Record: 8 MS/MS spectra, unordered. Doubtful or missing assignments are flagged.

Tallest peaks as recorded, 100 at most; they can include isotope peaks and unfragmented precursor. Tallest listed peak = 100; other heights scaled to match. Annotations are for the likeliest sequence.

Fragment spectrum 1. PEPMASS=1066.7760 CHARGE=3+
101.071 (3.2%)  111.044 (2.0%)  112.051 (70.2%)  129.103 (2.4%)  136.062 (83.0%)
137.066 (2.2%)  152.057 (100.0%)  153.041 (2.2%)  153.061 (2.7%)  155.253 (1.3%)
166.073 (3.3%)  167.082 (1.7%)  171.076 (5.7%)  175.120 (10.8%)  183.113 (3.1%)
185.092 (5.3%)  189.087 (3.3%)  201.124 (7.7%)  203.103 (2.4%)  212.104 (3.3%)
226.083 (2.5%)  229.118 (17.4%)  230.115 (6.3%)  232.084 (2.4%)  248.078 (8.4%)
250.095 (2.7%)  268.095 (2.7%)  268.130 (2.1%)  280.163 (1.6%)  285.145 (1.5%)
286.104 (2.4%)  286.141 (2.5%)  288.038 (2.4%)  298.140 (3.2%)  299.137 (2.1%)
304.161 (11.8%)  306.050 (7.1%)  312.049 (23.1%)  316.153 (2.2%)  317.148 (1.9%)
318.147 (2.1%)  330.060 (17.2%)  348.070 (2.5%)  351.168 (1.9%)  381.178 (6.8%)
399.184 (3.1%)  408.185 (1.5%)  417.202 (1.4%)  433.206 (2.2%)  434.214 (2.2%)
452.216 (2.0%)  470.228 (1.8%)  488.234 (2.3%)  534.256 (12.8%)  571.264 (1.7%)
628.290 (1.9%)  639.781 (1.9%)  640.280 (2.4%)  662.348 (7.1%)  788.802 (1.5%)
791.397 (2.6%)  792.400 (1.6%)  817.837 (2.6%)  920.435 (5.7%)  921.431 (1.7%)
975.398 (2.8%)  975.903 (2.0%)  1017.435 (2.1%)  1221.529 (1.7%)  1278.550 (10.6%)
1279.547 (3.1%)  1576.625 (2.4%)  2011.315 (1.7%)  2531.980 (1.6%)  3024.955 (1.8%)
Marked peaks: b2 (229.118), y4 (534.256), y2 (304.161), y1 (175.120), y11 (1278.550), a2 (201.124), y5 (662.348), y7 (920.435), immonium Q (101.071), b3-H2O (298.140), b4-H2O (399.184), y11 M+1 (1279.547), y18-H3PO4++ (975.398), y6 (791.397), y14-H3PO4 (1576.625), y11++ M+1 (640.280), EEKT internal (488.234), y3 (433.206), b3 (316.153), y8-H2O (1017.435), STQ-H2O internal (299.137), y7-NH3++ (452.216), y18-H3PO4++ M+1 (975.903), b6-H2O (628.290), y11++ (639.781), STQ internal (317.148), y7 M+1 (921.431), y10 (1221.529), y6 M+1 (792.400), b4 (417.202)
Sequence: LDSTQTTTTTTTTNGNS[Phospho]DGGEDEEKTEER
How sure: 50%
Alternatives: LDSTQTTTTTTTT[Phospho]NGNSDGGEDEEKTEER - 15%; LDSTQTTTTTTT[Phospho]TNGNSDGGEDEEKTEER - 15%
The doubt is over which residue is modified.

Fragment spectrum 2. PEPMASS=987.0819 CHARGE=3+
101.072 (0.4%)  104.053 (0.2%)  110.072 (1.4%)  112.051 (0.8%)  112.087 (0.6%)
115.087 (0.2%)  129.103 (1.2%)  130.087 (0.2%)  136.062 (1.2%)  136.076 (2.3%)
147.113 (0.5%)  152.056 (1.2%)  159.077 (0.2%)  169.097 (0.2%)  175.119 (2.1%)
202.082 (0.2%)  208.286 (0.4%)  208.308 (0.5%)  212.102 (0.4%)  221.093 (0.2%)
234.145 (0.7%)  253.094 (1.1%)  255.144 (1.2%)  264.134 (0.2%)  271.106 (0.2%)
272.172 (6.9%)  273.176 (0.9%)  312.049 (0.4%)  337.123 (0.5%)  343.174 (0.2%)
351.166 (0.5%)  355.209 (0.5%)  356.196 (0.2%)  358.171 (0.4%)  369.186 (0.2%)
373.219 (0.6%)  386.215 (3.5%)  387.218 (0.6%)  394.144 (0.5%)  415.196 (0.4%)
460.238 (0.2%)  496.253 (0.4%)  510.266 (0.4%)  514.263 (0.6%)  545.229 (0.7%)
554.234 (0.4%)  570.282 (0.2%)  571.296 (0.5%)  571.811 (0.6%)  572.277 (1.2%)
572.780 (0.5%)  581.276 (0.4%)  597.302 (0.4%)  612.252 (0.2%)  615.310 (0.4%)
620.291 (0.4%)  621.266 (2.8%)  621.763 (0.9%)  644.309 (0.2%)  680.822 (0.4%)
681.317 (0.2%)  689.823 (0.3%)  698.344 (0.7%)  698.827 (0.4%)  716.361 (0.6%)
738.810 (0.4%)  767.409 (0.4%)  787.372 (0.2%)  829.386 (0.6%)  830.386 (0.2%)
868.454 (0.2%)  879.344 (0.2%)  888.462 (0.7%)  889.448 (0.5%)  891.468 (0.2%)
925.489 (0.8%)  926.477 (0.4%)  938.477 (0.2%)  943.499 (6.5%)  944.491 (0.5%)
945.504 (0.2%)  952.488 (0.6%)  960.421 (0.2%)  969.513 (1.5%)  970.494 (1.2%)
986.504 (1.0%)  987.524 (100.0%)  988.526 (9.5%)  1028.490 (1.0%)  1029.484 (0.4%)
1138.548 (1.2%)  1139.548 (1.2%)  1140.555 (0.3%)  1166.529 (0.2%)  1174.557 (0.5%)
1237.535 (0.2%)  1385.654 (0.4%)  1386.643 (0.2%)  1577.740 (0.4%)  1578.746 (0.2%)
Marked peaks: y3 (386.215), y1 (175.119), y11 (1028.490), b5 (545.229), immonium R-NH3 (112.087), b8 (829.386), y3 M+1 (387.218), b7++ (351.166), b11 (1174.557), b13-H3PO4 (1385.654), b8++ (415.196), immonium Q (101.072), y15++ (738.810), y15-H3PO4++ (689.823), immonium M (104.053), y8 (787.372), b9 (960.421), b8 M+1 (830.386), b6 (644.309), b3 (343.174), y3-NH3 (369.186)
Sequence: RADSDVGQMTLQT[Phospho]PPSS[Phospho]PGSSAAGDPNR
How sure: 80%
Alternatives: RADSDVGQMTLQT[Phospho]PPS[Phospho]SPGSSAAGDPNR - 15%
The doubt is over which residue is modified.

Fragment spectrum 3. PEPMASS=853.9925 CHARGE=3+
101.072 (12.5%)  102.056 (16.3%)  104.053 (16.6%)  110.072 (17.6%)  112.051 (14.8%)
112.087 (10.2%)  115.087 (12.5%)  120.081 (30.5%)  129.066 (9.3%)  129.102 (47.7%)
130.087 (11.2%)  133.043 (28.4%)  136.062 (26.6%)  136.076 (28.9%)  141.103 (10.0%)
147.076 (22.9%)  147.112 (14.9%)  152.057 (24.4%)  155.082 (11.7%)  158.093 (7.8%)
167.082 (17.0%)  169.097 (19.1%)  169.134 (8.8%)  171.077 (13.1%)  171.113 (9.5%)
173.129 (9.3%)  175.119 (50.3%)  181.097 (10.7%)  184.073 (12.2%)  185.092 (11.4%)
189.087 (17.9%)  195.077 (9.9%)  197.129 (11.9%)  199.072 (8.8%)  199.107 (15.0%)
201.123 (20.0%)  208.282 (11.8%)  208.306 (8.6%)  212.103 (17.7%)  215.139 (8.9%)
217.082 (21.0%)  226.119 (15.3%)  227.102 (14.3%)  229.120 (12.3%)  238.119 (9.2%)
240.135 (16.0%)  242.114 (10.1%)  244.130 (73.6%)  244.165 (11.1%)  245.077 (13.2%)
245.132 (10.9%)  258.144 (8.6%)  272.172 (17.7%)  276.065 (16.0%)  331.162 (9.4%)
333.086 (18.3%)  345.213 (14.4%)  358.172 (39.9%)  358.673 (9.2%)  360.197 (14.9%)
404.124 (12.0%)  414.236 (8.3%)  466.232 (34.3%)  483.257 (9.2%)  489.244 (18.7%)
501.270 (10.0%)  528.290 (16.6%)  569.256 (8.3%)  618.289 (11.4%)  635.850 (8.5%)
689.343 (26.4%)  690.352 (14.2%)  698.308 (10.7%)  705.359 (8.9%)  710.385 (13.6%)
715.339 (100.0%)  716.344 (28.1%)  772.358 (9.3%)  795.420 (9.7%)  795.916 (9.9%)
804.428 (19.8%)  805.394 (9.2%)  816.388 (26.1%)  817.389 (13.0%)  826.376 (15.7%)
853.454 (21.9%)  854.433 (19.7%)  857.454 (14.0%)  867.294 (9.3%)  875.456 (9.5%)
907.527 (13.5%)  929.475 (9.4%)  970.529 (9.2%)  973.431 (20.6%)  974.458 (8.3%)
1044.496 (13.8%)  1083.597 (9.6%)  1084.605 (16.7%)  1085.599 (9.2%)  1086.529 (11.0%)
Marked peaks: y6 (715.339), y1 (175.119), y6++ (358.172), y6 M+1 (716.344), y7 (816.388), y4 (489.244), immonium H (110.072), immonium M (104.053), a1 (102.056), y3 (360.197), y9 (1044.496), y7 M+1 (817.389), y5 (618.289), y6-NH3 (698.308), immonium R-NH3 (112.087), y8 (929.475), y6++ M+1 (358.673), PNLED internal (569.256), y1-NH3 (158.093)
Sequence: [Acetyl]-SMSDS[Phospho]HES[Phospho]PNLEDLTPEEANR
How sure: 45%
Alternatives: [Acetyl]-SMS[Phospho]DSHES[Phospho]PNLEDLTPEEANR - 35%; [Acetyl]-S[Phospho]MSDSHES[Phospho]PNLEDLTPEEANR - 5%
The doubt is over which residue is modified.

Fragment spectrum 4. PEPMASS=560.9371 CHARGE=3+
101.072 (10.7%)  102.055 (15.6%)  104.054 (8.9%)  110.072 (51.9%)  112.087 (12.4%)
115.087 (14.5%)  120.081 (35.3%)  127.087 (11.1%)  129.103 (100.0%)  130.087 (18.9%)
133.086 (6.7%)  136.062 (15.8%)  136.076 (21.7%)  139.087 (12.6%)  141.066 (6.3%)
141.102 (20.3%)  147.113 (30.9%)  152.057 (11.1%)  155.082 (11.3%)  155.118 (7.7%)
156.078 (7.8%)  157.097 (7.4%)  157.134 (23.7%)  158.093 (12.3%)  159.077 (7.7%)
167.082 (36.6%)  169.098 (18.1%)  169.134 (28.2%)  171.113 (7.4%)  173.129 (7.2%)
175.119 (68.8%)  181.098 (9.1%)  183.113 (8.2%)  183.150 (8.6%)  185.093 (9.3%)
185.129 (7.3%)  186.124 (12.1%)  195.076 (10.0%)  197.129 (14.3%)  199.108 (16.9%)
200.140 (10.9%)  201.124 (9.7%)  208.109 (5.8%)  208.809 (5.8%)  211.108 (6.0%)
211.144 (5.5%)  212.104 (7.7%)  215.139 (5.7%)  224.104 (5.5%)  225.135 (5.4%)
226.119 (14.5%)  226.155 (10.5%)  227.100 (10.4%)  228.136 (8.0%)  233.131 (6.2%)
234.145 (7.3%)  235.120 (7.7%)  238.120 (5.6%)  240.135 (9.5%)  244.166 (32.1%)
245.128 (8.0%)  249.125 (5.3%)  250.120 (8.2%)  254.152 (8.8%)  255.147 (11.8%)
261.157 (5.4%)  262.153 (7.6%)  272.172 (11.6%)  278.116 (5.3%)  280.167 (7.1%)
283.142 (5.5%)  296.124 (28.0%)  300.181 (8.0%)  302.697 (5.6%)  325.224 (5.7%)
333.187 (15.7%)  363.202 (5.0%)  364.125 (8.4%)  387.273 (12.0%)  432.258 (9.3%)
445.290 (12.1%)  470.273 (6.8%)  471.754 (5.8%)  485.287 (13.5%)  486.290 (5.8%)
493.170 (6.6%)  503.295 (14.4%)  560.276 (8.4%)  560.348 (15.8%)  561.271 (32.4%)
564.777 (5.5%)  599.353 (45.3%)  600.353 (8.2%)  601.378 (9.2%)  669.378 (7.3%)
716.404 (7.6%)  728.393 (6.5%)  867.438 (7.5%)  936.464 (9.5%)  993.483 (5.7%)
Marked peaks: y1 (175.119), immonium E (102.055), immonium R-NH3 (112.087), y1-NH3 (158.093), y4 (445.290), b2 (200.140), y6 (601.378), b2-NH3 (183.113), y7 (716.404), y9++ (471.754)
Sequence: KATSSPS[Phospho]PEDGVAAKR
How sure: 40%
Alternatives: KATSS[Phospho]PSPEDGVAAKR - 30%; KATS[Phospho]SPSPEDGVAAKR - 10%; KAT[Phospho]SSPSPEDGVAAKR - 10%
The doubt is over which residue is modified.

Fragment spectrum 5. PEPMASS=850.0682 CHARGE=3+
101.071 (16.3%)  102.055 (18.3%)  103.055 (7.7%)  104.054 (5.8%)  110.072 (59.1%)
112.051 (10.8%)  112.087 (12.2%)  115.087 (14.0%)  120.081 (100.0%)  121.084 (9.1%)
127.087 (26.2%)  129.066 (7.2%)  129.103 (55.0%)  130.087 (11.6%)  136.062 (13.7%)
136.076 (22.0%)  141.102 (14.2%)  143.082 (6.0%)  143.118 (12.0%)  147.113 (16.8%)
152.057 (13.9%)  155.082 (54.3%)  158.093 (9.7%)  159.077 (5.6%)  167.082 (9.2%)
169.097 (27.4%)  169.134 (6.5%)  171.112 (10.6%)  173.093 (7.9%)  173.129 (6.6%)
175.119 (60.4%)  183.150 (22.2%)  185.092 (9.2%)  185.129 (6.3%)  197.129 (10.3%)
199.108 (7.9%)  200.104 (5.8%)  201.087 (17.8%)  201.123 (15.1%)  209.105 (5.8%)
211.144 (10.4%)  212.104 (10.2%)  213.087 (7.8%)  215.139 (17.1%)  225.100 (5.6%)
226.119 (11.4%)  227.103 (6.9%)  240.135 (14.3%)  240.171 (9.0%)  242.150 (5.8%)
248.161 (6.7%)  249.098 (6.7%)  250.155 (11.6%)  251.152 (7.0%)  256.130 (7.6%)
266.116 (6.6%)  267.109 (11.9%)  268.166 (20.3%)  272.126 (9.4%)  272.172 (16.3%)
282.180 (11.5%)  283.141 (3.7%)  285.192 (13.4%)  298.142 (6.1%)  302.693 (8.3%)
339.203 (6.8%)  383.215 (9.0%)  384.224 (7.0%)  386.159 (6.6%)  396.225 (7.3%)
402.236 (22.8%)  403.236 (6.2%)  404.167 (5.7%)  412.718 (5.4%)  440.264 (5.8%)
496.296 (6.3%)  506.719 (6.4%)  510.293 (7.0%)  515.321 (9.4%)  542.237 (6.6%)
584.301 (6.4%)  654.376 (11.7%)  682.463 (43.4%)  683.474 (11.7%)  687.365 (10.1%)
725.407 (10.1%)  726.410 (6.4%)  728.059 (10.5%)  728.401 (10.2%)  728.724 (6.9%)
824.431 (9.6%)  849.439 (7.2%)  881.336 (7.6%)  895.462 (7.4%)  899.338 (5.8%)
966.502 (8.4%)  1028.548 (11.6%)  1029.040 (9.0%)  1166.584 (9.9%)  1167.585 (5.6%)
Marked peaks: immonium H (110.072), y1-H2O (129.103), y4 (402.236), LPG internal (268.166), a1 (102.055), y1 (147.113), b2 (267.109), y1-NH3 (130.087), y7 (687.365), y12 (1166.584), y8 (824.431), AEA internal (272.126), y5 (515.321), y10 (966.502), b8-H2O (881.336), PGT internal (256.130), y9 (895.462), y4-H2O (384.224), y2 (248.161), b2-H2O (249.098), b3-H2O (386.159), b10++ (542.237), b9++ (506.719), y4 M+1 (403.236), GAI internal (242.150), b8 (899.338), b3 (404.167), y12 M+1 (1167.585), y8++ (412.718)
Sequence: EHHS[Phospho]TVGAIAEAVAEAAHGDLPGTK
How sure: 65%
Alternatives: EHHST[Phospho]VGAIAEAVAEAAHGDLPGTK - 35%
The doubt is over which residue is modified.

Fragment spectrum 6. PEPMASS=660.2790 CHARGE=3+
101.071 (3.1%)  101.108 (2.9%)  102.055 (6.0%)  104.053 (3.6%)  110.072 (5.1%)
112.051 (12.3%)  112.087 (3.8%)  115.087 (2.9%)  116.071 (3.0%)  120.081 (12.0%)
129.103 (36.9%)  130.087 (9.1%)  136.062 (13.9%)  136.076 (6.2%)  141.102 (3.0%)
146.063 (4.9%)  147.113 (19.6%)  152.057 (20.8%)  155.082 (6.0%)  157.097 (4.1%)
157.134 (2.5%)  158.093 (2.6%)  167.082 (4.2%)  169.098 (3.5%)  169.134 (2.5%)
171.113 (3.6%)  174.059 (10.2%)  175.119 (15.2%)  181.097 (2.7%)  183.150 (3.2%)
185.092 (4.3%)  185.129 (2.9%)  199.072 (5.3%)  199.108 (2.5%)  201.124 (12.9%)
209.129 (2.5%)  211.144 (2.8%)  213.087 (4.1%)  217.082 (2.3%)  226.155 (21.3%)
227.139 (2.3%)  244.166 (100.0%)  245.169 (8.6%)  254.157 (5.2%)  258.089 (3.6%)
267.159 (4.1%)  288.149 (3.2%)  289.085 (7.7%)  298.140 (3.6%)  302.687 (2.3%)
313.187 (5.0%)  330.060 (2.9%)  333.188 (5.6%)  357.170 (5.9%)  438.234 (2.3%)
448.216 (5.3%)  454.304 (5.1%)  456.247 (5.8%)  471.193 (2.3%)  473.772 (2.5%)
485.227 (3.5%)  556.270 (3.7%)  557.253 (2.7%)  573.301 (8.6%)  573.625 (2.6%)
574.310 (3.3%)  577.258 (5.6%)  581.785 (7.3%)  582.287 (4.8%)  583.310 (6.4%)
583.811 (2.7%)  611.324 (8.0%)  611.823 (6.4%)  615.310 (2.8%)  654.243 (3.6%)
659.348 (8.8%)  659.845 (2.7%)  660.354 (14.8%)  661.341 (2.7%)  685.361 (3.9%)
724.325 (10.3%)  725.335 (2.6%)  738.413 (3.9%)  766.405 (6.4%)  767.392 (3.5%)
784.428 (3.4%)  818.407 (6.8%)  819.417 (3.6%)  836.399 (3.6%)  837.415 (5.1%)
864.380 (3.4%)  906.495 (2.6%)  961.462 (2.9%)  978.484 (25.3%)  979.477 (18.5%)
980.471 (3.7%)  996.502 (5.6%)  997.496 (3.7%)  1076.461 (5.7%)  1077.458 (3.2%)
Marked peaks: y1 (175.119), immonium F (120.081), y6 (724.325), a1 (102.055), y3 (333.188), y5 (577.258), b2-H2O (199.072), y4 (448.216), y7 (837.415), immonium R-NH3 (112.087), immonium K (101.108), y1-NH3 (158.093), y6 M+1 (725.335), b2 (217.082)
Sequence: [Acetyl]-SSEKSPSTS[Phospho]EIFEDASR
How sure: 40%
Alternatives: [Acetyl]-SSEKSPS[Phospho]TSEIFEDASR - 25%; [Acetyl]-SSEKSPST[Phospho]SEIFEDASR - 20%; [Acetyl]-SSEKS[Phospho]PSTSEIFEDASR - 5%
The doubt is over which residue is modified.

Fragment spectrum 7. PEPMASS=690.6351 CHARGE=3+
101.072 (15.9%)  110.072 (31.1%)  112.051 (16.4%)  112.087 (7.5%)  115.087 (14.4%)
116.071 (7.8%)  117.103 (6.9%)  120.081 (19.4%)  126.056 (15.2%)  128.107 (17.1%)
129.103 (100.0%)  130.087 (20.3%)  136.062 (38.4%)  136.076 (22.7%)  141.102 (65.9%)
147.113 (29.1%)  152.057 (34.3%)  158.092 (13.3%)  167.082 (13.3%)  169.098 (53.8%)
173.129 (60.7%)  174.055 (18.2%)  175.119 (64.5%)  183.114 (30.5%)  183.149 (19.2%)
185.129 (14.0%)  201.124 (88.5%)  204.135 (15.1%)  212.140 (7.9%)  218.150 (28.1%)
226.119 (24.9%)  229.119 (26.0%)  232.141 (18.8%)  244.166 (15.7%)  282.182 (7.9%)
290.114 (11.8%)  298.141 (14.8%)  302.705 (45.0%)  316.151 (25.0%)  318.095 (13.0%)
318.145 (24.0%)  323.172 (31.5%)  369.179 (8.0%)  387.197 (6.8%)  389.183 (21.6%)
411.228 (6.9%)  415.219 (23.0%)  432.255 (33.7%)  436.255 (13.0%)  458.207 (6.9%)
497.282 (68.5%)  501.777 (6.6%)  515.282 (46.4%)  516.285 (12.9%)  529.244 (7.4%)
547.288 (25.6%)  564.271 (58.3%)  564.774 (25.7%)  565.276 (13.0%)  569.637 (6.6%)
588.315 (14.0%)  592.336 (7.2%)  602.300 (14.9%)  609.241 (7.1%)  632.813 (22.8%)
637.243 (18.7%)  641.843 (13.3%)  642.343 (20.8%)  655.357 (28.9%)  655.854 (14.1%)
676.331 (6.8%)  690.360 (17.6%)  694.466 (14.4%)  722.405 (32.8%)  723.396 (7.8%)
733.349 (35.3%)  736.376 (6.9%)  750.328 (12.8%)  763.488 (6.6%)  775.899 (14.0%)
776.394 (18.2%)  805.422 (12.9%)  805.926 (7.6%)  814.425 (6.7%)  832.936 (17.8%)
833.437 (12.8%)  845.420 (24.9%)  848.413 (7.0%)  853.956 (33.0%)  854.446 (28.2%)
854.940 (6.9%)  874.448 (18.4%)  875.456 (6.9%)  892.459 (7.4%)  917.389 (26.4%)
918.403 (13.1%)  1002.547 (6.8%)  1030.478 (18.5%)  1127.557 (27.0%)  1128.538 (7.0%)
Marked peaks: b2 (201.124), y1 (175.119), a2 (173.129), y11-H3PO4++ (564.271), y7 (733.349), y4 (432.255), b2-H2O (183.114), y9-H3PO4 (917.389), y11-H3PO4++ M+1 (564.774), y5 (547.288), TVD internal (316.151), b4 (415.219), y2 (232.141), y10-H3PO4 (1030.478), TVD-H2O internal (298.141), y1-NH3 (158.092), SDD internal (318.095), y11-H3PO4++ M+2 (565.276), b3-H2O (282.182), immonium R-NH3 (112.087), y6 (676.331)
Sequence: VTVDISDDPIS[Phospho]DGEDTVGR
How sure: 99%

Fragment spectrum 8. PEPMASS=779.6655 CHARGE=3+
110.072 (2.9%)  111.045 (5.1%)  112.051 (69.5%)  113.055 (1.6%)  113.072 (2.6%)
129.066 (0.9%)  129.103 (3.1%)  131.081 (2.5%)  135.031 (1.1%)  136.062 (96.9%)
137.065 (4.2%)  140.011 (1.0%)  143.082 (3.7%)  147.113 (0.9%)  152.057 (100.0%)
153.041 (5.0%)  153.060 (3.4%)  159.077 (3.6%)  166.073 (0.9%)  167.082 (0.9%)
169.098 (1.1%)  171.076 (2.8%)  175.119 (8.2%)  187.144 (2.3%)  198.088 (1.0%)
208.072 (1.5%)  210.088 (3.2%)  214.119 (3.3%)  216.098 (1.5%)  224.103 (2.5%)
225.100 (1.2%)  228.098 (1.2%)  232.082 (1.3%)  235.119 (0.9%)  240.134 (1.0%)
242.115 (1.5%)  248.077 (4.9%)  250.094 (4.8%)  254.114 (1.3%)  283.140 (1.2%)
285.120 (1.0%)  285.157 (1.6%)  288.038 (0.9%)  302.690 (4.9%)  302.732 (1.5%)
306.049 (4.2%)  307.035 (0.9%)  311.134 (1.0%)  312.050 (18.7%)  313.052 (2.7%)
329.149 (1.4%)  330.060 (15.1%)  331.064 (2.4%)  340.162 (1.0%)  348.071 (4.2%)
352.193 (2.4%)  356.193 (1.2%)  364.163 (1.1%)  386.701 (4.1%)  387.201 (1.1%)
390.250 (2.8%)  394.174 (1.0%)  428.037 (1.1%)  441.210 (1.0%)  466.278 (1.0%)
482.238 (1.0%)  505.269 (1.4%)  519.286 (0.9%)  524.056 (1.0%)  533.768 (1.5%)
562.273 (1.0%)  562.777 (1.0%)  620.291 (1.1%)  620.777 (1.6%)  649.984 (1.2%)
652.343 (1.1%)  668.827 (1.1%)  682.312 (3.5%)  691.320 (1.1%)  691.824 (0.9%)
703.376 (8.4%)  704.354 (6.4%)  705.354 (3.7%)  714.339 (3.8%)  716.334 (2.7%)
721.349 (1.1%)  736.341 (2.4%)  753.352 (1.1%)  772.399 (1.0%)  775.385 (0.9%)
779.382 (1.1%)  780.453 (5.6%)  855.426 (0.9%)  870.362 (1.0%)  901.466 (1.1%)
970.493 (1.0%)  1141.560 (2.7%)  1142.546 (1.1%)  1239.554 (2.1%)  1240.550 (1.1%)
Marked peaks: y6 (703.376), y1 (175.119), y7-H3PO4++ (386.701), b2 (159.077), y14-H2O++ (682.312), y3 (390.250), b9-H3PO4 (716.334), y12-H3PO4 (1141.560), a2 (131.081), y6++ (352.193), y12 (1239.554), b4-H3PO4 (329.149), b3-H3PO4 (228.098), y7-H3PO4++ M+1 (387.201), y12 M+1 (1240.550), y14++ (691.320), y16-H2O++ (753.352), y7 (870.362), y7-H3PO4 (772.399), y9-H3PO4 (970.493), y4 (519.286), y14++ M+1 (691.824)
Sequence: ASS[Phospho]TTGSAAAAAAGGGPTS[Phospho]PSESKR
How sure: 30%
Alternatives: ASST[Phospho]TGSAAAAAAGGGPTS[Phospho]PSESKR - 15%; ASSTTGS[Phospho]AAAAAAGGGPTS[Phospho]PSESKR - 15%; ASSTT[Phospho]GSAAAAAAGGGPTS[Phospho]PSESKR - 15%
The doubt is over which residue is modified.

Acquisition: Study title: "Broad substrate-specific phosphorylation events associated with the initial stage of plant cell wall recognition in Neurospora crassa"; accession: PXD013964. Organism: Neurospora crassa. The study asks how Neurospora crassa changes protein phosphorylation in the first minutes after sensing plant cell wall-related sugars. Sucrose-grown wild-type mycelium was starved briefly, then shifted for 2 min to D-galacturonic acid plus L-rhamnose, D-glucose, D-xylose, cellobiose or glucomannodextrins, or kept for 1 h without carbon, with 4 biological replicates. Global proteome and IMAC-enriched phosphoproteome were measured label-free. The proteins were cleaved with trypsin. Tandem mass spectra were obtained on Q Exactive.